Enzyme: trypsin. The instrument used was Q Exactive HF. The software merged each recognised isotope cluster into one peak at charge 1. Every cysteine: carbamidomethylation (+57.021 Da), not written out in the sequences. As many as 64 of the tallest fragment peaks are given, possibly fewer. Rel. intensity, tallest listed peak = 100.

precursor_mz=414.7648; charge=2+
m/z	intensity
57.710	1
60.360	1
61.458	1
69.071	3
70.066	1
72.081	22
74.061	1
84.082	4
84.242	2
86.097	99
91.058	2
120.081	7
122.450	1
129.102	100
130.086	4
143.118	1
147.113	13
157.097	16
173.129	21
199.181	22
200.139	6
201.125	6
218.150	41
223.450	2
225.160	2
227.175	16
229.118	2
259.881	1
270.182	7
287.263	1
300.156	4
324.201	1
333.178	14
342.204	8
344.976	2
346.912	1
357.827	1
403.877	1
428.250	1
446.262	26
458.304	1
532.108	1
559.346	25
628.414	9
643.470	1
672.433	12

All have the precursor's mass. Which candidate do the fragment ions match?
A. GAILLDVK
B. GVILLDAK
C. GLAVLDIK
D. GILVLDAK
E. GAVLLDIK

Candidate B.

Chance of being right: 99%
Assignments: 72.081 immonium V | 84.082 immonium K-NH3 | 86.097 immonium L/I | 129.102 a(2) | 130.086 y(1)-NH3 | 147.113 y(1) | 157.097 b(2) | 199.181 int IL-CO | 200.139 y(2)-H2O | 201.125 y(2)-NH3 | 218.150 y(2) | 227.175 int IL | 229.118 int LD | 270.182 b(3) | 300.156 int LDA | 333.178 y(3) | 342.204 int LLD | 428.250 y(4)-H2O | 446.262 y(4) | 559.346 y(5) | 672.433 y(6)